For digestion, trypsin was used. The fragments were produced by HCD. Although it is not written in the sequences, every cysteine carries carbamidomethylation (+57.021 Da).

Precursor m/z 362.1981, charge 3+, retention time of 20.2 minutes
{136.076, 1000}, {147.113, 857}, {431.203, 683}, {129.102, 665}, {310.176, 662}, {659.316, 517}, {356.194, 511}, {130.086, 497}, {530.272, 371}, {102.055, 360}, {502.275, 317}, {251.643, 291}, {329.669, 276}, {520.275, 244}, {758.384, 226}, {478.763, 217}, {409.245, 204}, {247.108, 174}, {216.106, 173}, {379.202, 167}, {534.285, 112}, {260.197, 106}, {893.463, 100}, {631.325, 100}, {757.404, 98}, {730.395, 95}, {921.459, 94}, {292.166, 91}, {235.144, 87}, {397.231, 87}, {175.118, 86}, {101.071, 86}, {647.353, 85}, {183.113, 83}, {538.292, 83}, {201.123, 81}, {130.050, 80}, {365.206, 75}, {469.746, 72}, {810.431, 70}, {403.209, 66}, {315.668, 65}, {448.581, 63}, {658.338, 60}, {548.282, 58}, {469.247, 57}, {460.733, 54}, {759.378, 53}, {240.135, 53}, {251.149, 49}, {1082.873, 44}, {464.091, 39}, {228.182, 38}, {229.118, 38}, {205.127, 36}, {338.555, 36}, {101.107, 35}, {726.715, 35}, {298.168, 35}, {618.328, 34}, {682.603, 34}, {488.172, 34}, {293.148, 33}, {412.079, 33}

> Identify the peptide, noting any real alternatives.
QYRVEVYK (very strong)

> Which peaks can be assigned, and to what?
147.113 is y_1 +K, 310.176 is y_2 +Y, 409.245 is y_3 +V, 205.127 is y_3(2+), 538.292 is y_4 +E, 397.231 is y_6(2+) +RV, 478.763 is y_7(2+) +Y, 469.746 is b_7(2+), 129.102 is y_1-H2O, 130.086 is y_1-NH3, 292.166 is y_2-H2O, 293.148 is y_2-NH3, 520.275 is y_4-H2O, 431.203 is b_3-NH3, 216.106 is b_3-NH3(2+), 530.272 is b_4-NH3, 658.338 is b_5-H2O, 659.316 is b_5-NH3, 329.669 is b_5-H2O(2+), 757.404 is b_6-H2O, 758.384 is b_6-NH3, 379.202 is b_6-H2O(2+), 921.459 is b_7-NH3, 460.733 is b_7-H2O(2+), 101.071 is a_1, 356.194 is parent-H2O(3+), 201.123 is VE-CO internal, 229.118 is VE internal, 548.282 is YRVE internal, 101.107 is immonium K, 102.055 is immonium E, 136.076 is immonium Y

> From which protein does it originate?
DNA mismatch repair protein Msh2 (MSH2, P43246), residues 97 to 104.

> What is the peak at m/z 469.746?
Peak m/z 469.746 -> b_7(2+): the first 7 residues (QYRVEVY), charge 2+.

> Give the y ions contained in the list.
y1, y2, y3, y4, y6 and y7.